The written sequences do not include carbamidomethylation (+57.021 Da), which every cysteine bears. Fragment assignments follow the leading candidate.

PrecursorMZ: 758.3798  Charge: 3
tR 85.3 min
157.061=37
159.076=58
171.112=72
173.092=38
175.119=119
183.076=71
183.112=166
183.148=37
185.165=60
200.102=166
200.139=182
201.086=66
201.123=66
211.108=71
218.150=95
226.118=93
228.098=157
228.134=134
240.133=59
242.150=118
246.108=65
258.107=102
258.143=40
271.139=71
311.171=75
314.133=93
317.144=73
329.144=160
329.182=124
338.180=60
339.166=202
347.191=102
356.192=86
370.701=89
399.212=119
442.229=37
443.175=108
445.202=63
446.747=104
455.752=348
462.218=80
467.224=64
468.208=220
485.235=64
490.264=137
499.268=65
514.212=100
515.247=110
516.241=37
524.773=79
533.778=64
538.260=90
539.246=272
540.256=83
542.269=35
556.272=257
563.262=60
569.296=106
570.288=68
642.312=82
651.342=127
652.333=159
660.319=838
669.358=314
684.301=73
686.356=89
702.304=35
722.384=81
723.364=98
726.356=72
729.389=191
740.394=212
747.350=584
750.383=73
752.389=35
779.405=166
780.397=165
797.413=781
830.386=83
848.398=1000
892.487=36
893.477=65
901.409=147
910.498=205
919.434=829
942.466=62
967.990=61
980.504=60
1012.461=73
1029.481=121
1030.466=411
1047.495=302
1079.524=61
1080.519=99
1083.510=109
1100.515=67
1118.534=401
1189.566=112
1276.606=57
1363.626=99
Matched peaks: y2 218.150; y3 347.191; y4 462.218; y5 563.262; y6 660.319; y7 747.350; y8 848.398; y9 919.434; y10 1047.495; y11 1118.534; y12 1189.566; y13 1276.606; y14 1363.626; b2 228.134; b3 356.192; b4 485.235; b5 556.272; b6 669.358; b7 740.394; b8 797.413; b9 910.498; y2-NH3 201.123; y3-H2O 329.182; y6-H2O 642.312; y8-H2O 830.386; y10-H2O 1029.481; y10-NH3 1030.466; y10-H2O(2+) 515.247; y11-H2O 1100.515; b2-NH3 211.108; b3-H2O 338.180; b3-NH3 339.166; b4-H2O 467.224; b4-NH3 468.208; b5-H2O 538.260; b5-NH3 539.246; b6-H2O 651.342; b6-NH3 652.333; b7-H2O 722.384; b7-NH3 723.364; b8-H2O 779.405; b9-H2O 892.487; b9-NH3 893.477; b10-NH3 980.504; a2 200.139; int. SA 159.076; int. GI 171.112; int. AT 173.092; int. EA-H2O 183.076; int. AQ 200.102; int. EA 201.086; int. SSA-H2O 228.098; int. GIS-H2O 240.133; int. IAG 242.150; int. SSA 246.108; int. QE 258.107; int. GIS 258.143; int. AAQ 271.139; int. PTD 314.133; int. SSAA 317.144; int. QEA 329.144; int. QEAI 442.229; int. PTDE 443.175; int. PTDEA 514.212
Putative peptide: QVQEAIAGISSAAQATSPTDEAK
Confidence: secure, 99%
Other possibilities: n/a
PTMs: none
Monoisotopic mass: 2272.1183 Da
Protein match: Catenin alpha-2 (Ctnna2, Q61301)
Organism: Mus musculus
Order not fixed by the main ion series: Q1-V2, A22-K23

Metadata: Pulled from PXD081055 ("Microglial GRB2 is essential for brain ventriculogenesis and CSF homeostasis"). Sample organism: Mus musculus. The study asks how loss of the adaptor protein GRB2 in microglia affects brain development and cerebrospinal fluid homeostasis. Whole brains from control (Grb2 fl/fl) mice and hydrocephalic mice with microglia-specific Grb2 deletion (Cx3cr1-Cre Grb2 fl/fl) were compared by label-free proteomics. Sample conditions: material: whole brain; genotype: microglia-specific Grb2 knockout (Cx3cr1-Cre Grb2 fl/fl); health: hydrocephalus. The enzyme used for digestion was trypsin. Setup: Q Exactive Plus, HCD.